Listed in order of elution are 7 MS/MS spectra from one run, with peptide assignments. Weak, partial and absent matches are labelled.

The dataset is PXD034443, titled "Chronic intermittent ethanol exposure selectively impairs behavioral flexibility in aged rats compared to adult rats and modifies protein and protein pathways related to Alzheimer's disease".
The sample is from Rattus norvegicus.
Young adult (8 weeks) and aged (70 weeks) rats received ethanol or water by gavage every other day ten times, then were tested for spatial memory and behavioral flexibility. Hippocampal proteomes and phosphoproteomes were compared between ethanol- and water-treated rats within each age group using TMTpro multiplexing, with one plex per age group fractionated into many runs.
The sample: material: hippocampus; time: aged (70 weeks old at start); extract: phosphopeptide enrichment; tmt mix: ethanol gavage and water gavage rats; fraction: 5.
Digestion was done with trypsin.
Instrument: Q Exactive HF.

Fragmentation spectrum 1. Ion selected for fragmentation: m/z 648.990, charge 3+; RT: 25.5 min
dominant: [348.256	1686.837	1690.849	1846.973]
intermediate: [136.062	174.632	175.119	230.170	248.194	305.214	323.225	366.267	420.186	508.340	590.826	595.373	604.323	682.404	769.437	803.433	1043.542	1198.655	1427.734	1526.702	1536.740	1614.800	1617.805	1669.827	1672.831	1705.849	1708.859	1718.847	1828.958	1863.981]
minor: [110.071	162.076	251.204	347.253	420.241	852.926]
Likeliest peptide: [TMTpro]-N[Deamidated]RT[Phospho]GSTSSSSSGK[TMTpro]
Confidence: 0.75
Alternative assignments: none
Identified fragments: cleaved tag = 305.21, b1+ = 420.24, y2+ = 508.34, y3+ = 595.37, y4+ = 682.40, y5+ = 769.44, b5-H3PO4+ = 803.43, y12-H3PO4+ = 1427.73

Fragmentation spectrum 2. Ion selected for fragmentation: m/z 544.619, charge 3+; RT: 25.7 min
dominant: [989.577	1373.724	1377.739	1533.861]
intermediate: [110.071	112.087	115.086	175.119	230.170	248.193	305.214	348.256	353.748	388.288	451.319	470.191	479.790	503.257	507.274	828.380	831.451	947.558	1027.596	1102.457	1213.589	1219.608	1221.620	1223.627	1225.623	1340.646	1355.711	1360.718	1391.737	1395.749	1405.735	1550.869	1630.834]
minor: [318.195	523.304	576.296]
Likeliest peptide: [TMTpro]-S[Phospho]N[Deamidated]SHDK[TMTpro]VR
Confidence: 0.35
Alternative assignments: none
Identified fragments: immonium H = 110.07, immonium R-NH3 = 112.09, y1+ = 175.12, cleaved tag = 305.21, y3++ = 353.75, y5++ = 479.79, y6++ = 523.30, b3-H3PO4+ = 576.30, b5-H3PO4+ = 828.38, y6-H2O+ = 1027.60, b6-H2O+ = 1340.65

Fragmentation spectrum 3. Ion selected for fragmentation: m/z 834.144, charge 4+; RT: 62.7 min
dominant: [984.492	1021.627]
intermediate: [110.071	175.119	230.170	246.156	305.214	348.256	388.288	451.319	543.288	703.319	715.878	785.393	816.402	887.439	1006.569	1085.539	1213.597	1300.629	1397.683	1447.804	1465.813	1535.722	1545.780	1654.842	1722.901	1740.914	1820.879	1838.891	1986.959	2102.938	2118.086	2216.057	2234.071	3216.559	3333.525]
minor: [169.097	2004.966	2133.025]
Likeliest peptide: [TMTpro]-QK[TMTpro]SS[Phospho]PVN[Deamidated]NHS[Phospho]SPSQTPALC[Carbamidomethyl]PAEAR selected as M+1
Confidence: 0.65
Alternative assignments: [TMTpro]-QK[TMTpro]SS[Phospho]PVNN[Deamidated]HS[Phospho]SPSQTPALC[Carbamidomethyl]PAEAR selected as M+1, 0.10; [TMTpro]-QK[TMTpro]SS[Phospho]PVNNHSS[Phospho]PSQTPALC[Carbamidomethyl]PAEAR selected as M+2, 0.05
Identified fragments, taking the likeliest candidate: immonium H = 110.07, int. PA = 169.10, y1+ = 175.12, y2+ = 246.16, cleaved tag = 305.21, y5+ = 543.29, y6+ = 703.32, b7++ = 715.88, y7+ = 816.40, y8+ = 887.44, y9+ = 984.49, b4-H3PO4+ = 1021.63, y10+ = 1085.54, y11+ = 1213.60, y12+ = 1300.63, y13+ = 1397.68, b13-NH3+ = 2102.94

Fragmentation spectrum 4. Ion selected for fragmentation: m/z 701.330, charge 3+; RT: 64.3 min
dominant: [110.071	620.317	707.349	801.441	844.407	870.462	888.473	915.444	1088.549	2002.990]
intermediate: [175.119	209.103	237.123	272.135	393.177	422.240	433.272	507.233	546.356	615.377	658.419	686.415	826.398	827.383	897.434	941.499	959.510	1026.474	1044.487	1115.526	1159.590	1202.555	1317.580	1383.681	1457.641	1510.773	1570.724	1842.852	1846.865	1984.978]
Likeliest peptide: [TMTpro]-QLS[Phospho]ADSAEAHSLSMNR selected as M+1
Confidence: 0.99
Alternative assignments: none
Modifications: a TMTpro tag on the N-terminus and phosphorylation on S3 | Bonds covered: 12 of 15
Identified fragments: immonium H = 110.07, y1+ = 175.12, int. AH = 209.10, y2-NH3+ = 272.14, b1+ = 433.27, y4+ = 507.23, b2+ = 546.36, b3-H3PO4+ = 615.38, y5+ = 620.32, b4-H3PO4+ = 686.42, y6+ = 707.35, b5-H3PO4+ = 801.44, y7-H2O+ = 826.40, y7-NH3+ = 827.38, y7+ = 844.41, b6-H3PO4+ = 888.47, y8-H2O+ = 897.43, y8+ = 915.44, b7-H3PO4+ = 959.51, y9-H2O+ = 1026.47, y9+ = 1044.49, b8-H3PO4+ = 1088.55, y10+ = 1115.53, b9-H3PO4+ = 1159.59, y11+ = 1202.56, y12+ = 1317.58, b11-H3PO4+ = 1383.68, y14-H3PO4+ = 1457.64, y15-H3PO4+ = 1570.72

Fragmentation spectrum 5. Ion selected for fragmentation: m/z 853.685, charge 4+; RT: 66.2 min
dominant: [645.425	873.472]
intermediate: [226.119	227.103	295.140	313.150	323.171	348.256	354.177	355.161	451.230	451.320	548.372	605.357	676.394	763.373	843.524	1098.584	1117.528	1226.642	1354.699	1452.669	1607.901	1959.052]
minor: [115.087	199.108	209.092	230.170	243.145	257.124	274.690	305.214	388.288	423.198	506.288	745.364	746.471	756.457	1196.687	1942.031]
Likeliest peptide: [TMTpro]-GSGVAQS[Phospho]PQQQPPQQPSQPQQPTPPK[TMTpro] selected as M+1
Confidence: 0.99
Alternative assignments: none
Modifications: a TMTpro tag on the N-terminus, phosphorylation on S7 and a TMTpro tag on K26 | Bonds covered: 10 of 25
Identified fragments: int. PT = 199.11, int. PQ = 226.12, int. QQ = 257.12, y2++ = 274.69, int. QPS-H2O = 295.14, cleaved tag = 305.21, int. QPS = 313.15, int. QPP = 323.17, int. PQQ = 354.18, int. QQPP = 451.23, y1+ = 451.32, b3+ = 506.29, y2+ = 548.37, b4+ = 605.36, y3+ = 645.43, b5+ = 676.39, y4+ = 746.47, y5+ = 843.52, b7-H3PO4+ = 873.47, b9-H3PO4+ = 1098.58, y8+ = 1196.69, b10-H3PO4+ = 1226.64, b11-H3PO4+ = 1354.70, b11+ = 1452.67, y15-NH3+ = 1942.03, y15+ = 1959.05

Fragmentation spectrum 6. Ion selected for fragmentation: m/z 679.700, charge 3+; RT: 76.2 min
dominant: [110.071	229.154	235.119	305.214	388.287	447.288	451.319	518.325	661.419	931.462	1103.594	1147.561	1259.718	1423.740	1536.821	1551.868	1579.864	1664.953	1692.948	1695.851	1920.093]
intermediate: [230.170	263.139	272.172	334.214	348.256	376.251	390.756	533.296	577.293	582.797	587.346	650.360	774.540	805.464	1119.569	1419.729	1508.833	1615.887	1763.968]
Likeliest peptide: [TMTpro]-AAAC[Carbamidomethyl]PSS[Phospho]PHK[TMTpro]IPL
Confidence: 0.70
Alternative assignments: [TMTpro]-AAAC[Carbamidomethyl]PS[Phospho]SPHK[TMTpro]IPL, 0.25
Identified fragments, taking the likeliest candidate: immonium H = 110.07, y2+ = 229.15, cleaved tag = 305.21, a1+ = 348.26, b1+ = 376.25, b2+ = 447.29, b3+ = 518.33, y4+ = 774.54, b7-H3PO4+ = 931.46, b10+ = 1695.85

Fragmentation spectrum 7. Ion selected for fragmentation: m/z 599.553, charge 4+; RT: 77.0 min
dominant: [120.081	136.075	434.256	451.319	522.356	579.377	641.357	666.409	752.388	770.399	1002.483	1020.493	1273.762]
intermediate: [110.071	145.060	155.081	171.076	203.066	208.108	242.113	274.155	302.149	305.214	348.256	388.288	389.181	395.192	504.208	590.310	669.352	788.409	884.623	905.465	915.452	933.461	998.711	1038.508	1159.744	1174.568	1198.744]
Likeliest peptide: [TMTpro]-ES[Dehydrated]SPTYSPGFSDSTSGAK[TMTpro]
Confidence: 0.20
Alternative assignments: [TMTpro]-ESS[Dehydrated]PTYSPGFSDSTSGAK[TMTpro], 0.20
Identified fragments, taking the likeliest candidate: immonium F = 120.08, immonium Y = 136.08, int. SG = 145.06, int. PG = 155.08, int. SD = 203.07, int. SPG = 242.11, int. PGF = 302.15, cleaved tag = 305.21, int. SPGF = 389.18, b1+ = 434.26, y1+ = 451.32, int. PGFSD = 504.21, y2+ = 522.36, y3+ = 579.38, b3+ = 590.31, y4+ = 666.41, b4-H2O+ = 669.35, b5-H2O+ = 770.40, b5+ = 788.41, b6-H2O+ = 933.46, b7-H2O+ = 1020.49, b7+ = 1038.51, b9-H2O+ = 1174.57